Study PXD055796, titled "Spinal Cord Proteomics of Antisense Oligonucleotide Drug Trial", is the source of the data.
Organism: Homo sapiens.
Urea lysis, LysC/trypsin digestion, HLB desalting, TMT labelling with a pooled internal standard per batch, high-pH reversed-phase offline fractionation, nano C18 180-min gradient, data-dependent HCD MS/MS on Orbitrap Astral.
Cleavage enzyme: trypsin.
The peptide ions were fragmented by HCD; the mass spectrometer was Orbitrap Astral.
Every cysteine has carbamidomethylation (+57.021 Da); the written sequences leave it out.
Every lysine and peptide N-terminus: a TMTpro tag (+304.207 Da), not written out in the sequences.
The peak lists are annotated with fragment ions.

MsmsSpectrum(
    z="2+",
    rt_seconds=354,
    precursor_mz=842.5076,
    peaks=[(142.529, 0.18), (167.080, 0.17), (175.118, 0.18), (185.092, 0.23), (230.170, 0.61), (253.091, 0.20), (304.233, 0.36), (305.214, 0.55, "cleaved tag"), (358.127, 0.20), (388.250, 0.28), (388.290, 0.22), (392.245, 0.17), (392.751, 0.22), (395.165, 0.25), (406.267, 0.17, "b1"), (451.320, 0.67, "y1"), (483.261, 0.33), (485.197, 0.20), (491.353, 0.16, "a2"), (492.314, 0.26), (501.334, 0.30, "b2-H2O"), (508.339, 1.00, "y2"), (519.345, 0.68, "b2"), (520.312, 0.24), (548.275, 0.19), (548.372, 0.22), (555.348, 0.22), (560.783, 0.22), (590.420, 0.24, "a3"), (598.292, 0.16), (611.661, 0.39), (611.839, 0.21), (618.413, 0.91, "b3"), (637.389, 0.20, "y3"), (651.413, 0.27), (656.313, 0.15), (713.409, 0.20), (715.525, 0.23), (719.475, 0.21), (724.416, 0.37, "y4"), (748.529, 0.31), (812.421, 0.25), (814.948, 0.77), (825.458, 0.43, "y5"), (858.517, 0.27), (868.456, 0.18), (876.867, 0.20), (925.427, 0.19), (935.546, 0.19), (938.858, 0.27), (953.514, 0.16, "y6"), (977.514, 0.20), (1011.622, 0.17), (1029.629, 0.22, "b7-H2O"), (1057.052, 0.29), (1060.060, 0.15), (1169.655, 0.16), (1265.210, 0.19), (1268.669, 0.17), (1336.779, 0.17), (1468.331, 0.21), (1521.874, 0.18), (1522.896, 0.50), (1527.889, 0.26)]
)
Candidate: TLVLQTSEGK (confidence 0.99)
Modified residues: only the fixed ones | Elemental formula: C62[13C]14H132N14[15N]4O23 | Error: -3.4 ppm | Intensity explained: 33% | Backbone bonds with an ion: 9 of 9 | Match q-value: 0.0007 | Source protein: Isoform 5 of E3 ubiquitin-protein ligase TRIM9 (TRIM9, Q9C026-5) | Protein positions: 527-536 | Organism: Homo sapiens | Stretches of unproven order: none